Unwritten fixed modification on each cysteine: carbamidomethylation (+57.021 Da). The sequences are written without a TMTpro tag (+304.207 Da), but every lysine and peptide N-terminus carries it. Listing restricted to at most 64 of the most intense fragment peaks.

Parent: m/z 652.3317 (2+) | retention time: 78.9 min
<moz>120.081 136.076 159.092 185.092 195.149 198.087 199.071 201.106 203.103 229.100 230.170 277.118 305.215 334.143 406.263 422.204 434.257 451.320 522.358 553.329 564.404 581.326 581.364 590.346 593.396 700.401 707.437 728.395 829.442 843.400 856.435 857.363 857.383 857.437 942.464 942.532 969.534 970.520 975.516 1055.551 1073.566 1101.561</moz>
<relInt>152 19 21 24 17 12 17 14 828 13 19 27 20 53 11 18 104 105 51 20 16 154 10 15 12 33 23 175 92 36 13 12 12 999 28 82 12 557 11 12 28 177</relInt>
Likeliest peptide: EFFEIMPS
Confidence: confident
PTMs: only the fixed ones | Elemental formula: C55[13C]7H91N9[15N]2O17S | Precursor error: -0.2 ppm | Share of listed intensity explained: 88% | Protein: Propionyl-CoA carboxylase beta chain, mitochondrial (Pccb, Q99MN9) | Residues: 330-337 | Species: Mus musculus | Precursor neutral mass: 1302.649 Da | Residues the ladder does not order: P7-S8
Identified fragments:
120.08  imm F
185.09  y2-H2O
201.11  internal MP-CO
203.10  y2
229.10  internal MP
277.12  internal FE
305.22  intact tag
334.14  y3
406.26  a1
434.26  b1
553.33  a2
581.33  b2
700.40  a3
728.40  b3
829.44  a4
857.44  b4
942.53  a5
970.52  b5
1073.57  a6
1101.56  b6

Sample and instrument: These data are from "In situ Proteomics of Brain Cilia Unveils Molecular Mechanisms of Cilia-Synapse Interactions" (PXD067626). In terms of species, the sample is from Mus musculus. Streptavidin bead enrichment of biotinylated proteins, on-bead trypsin digestion, TMTpro labelling, pooling, high-pH reversed-phase fractionation (6 or 12 fractions); nanoLC on Accucore C18 with FAIMS on Orbitrap Exploris 480 or Ascend, HCD MS2. The sample: extract: streptavidin-enriched biotinylated proteins; fraction: fraction 5. The proteins had been digested by trypsin. Precursor fragmentation: HCD.